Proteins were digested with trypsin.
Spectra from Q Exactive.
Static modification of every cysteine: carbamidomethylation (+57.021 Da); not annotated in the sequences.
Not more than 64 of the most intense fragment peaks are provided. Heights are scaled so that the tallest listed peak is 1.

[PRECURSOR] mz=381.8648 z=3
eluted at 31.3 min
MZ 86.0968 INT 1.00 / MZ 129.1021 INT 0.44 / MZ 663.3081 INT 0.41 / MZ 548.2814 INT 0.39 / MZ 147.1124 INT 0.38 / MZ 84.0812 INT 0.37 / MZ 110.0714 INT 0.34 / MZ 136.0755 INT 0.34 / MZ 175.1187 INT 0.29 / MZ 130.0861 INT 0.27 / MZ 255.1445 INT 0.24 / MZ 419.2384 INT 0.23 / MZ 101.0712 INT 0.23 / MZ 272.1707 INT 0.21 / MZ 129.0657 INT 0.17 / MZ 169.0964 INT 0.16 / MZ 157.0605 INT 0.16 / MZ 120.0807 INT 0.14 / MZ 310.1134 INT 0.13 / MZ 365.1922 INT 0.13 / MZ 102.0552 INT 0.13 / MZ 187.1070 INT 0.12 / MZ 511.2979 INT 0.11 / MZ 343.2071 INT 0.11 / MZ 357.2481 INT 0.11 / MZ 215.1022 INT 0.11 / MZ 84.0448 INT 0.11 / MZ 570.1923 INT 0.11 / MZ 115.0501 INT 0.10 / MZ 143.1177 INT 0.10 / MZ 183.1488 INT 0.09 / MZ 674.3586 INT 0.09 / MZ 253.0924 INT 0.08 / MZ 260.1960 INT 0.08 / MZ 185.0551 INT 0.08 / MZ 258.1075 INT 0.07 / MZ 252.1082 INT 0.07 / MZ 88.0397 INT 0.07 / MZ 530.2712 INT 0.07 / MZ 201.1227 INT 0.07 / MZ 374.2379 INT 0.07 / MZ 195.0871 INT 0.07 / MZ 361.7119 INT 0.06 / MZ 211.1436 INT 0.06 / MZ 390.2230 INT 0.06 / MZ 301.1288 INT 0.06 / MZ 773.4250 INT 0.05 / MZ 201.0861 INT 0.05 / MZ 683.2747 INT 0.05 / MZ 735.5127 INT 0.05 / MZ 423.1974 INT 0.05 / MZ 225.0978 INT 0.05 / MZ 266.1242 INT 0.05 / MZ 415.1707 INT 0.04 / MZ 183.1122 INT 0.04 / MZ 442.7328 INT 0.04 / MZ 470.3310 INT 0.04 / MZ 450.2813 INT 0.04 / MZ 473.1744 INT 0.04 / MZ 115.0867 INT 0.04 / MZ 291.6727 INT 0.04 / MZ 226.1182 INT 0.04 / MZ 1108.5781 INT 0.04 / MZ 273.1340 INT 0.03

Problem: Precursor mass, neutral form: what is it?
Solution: Computed: 1142.573 Da. Method: (m/z − 1.00728) × 3.

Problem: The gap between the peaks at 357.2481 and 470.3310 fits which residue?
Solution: The interval measures 113.0829 and matches leucine or isoleucine (L/I), residue mass 113.0841.

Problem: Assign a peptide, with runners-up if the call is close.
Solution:
1. SNYGHDIPLK (99%)

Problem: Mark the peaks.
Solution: {"Imm-K-NH3": 84.0812, "Imm-L/I": 86.0968, "Imm-D": 88.0397, "Imm-H": 110.0714, "y1-H2O": 129.1021, "y1-NH3": 130.0861, "Imm-Y": 136.0755, "y1": 147.1124, "b2-NH3": 185.0551, "y2": 260.1960, "GHD internal": 310.1134, "y3": 357.2481, "y6(2+)": 361.7119, "y7(2+)": 390.2230, "GHDI internal": 423.1974, "y4": 470.3310, "YGHD internal": 473.1744}